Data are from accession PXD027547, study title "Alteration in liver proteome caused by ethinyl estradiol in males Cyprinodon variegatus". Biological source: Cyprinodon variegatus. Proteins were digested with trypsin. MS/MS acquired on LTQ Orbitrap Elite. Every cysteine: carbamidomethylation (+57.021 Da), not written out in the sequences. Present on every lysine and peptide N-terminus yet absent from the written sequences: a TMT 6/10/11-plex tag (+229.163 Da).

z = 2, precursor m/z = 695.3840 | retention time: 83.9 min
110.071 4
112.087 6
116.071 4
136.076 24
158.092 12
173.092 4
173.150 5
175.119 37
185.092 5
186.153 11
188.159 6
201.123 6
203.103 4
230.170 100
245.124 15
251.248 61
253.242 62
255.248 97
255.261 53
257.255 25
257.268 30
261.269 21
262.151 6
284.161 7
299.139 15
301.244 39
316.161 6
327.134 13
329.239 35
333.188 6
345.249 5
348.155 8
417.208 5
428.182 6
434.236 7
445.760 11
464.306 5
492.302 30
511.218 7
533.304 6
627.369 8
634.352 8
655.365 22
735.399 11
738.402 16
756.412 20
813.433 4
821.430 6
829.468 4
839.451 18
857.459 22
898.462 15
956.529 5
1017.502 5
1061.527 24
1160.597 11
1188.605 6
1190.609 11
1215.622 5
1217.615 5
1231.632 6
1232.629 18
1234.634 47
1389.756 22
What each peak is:
ion	m/z
y1 +R	175.119
y2 +S	262.151
y3 +A	333.188
y4 +T	434.236
y5 +V	533.304
y6 +T	634.352
y7 +T	735.399
y8 +Y	898.462
y9 +Y	1061.527
b1 +V	329.239
b2 +Y	492.302
b3 +Y	655.365
b4 +T	756.412
b5 +T	857.459
b6 +V	956.529
y1-NH3	158.092
y2-NH3	245.124
y3-NH3	316.161
y4-NH3	417.208
b4-H2O	738.402
b5-H2O	839.451
a1	301.244
a2	464.306
a3	627.369
a5	829.468
precursor	1389.756
int(YYT)	428.182
immonium R-NH3	112.087
immonium Y	136.076
cleaved tag	230.170
Interpretation: VYYTTVTASR
Confidence: 99%
Modified residues: only the fixed ones
Formula: C60[13C]4H101N14[15N]O19
Theoretical neutral mass: 1388.7503 Da
Intensity explained: 48%
Cleavages seen: 9 of 9
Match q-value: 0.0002
Protein's organism: Cyprinodon variegatus